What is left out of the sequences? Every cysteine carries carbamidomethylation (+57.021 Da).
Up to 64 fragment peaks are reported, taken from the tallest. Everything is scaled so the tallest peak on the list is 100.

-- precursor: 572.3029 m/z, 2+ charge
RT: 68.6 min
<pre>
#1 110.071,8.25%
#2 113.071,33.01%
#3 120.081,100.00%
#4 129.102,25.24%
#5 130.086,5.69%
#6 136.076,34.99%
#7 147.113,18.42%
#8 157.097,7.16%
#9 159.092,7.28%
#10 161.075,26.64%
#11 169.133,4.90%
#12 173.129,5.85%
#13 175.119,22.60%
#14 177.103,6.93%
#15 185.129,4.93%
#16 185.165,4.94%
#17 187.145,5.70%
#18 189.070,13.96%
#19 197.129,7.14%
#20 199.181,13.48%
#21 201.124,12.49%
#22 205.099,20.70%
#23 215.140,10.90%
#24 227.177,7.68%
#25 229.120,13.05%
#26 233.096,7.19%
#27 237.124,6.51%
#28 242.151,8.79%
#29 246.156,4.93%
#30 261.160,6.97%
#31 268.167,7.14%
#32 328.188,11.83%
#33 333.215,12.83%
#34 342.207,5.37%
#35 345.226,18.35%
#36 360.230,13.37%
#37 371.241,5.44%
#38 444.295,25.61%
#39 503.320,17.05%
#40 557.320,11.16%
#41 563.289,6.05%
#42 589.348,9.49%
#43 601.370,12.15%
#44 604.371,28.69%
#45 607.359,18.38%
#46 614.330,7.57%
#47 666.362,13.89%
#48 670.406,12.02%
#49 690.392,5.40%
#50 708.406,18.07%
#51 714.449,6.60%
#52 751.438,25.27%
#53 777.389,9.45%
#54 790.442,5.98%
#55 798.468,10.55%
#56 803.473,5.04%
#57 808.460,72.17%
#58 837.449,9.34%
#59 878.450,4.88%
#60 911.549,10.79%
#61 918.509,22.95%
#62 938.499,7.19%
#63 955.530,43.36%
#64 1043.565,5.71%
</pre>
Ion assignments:
- 147.11: y1 +K
- 333.22: y3 +SV
- 503.32: y5 +GL
- 604.37: y6 +T
- 751.44: y7 +F
- 808.46: y8 +G
- 955.53: y9 +F
- 189.07: b2 +GM
- 129.10: y1-H2O
- 130.09: y1-NH3
- 790.44: y8-H2O
- 938.50: y9-NH3
- 161.08: a2
- 563.29: p-H2O++
- 173.13: int LS-CO
- 177.10: int FG-CO
- 201.12: int LS
- 205.10: int FG
- 120.08: F immonium
Proposed peptide: GMFGFTGLSVK, 90%
Elemental formula: C53H82N12O14S | Calculated mass: 1142.5794 Da | Precursor mass error: +10.3 ppm | Explained intensity: 48% | Cleavages seen: 7 of 10 | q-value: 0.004 | Observed mass: 1142.591 Da | Stretches of unproven order: G1-M2, G7-L8, S9-V10

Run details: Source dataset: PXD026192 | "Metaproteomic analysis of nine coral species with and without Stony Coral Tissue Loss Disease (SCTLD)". Metaproteomic survey of the coral holobiont in nine reef-building coral species sampled as apparently healthy colonies or colonies with Stony Coral Tissue Loss Disease (SCTLD), to find molecular traits of disease progression shared across species. The runs here cover six species. The sample: organism: Diploria labyrinthiformis; material: coral nubbin (tissue with skeleton). Digested with trypsin. Instrument used: Orbitrap Fusion Lumos.